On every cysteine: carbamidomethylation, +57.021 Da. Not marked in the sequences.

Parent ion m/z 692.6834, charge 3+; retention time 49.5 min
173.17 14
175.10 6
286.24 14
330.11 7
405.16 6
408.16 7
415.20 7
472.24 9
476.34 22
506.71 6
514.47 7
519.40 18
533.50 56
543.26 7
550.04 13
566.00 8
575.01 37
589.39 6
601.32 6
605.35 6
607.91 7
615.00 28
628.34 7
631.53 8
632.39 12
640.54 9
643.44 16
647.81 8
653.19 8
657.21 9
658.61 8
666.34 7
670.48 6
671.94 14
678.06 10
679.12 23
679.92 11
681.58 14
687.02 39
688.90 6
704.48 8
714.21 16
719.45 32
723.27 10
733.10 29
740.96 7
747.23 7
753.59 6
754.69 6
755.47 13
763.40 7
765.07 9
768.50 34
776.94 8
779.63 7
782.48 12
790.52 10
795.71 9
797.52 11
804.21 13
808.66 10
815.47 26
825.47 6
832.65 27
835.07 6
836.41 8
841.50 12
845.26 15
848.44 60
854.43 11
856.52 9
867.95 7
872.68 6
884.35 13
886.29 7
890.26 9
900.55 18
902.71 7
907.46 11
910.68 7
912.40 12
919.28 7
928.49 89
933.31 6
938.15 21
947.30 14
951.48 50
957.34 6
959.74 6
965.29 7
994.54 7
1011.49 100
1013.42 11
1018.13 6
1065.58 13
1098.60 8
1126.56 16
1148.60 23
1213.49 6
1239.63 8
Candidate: RDLEEATLHYESTAATLR [confident]
Mods: none
Elemental formula: C88H142N26O32
Bond coverage: 8 of 17
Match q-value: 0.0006
Neutral mass: 2075.028 Da
What each peak is:
- y1, 175.10
- b9++, 533.50
- y10-H2O++, 566.00
- y10++, 575.01
- b10++, 615.00
- y11++, 631.53
- y6, 632.39
- b5, 643.44
- p-H2O+++, 687.02
- y7, 719.45
- b7, 815.47
- y8, 848.44
- a8, 900.55
- b8, 928.49
- b17++, 951.48
- y9-NH3, 994.54
- y9, 1011.49
- b9, 1065.58
- y10, 1148.60

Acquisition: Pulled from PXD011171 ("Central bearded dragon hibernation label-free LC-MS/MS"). Sample source (organism): Pogona vitticeps. The proteins underwent trypsin digestion. The instrument in this experiment was Orbitrap Fusion Lumos. MS2 resolution: low (0.5 m/z tolerance).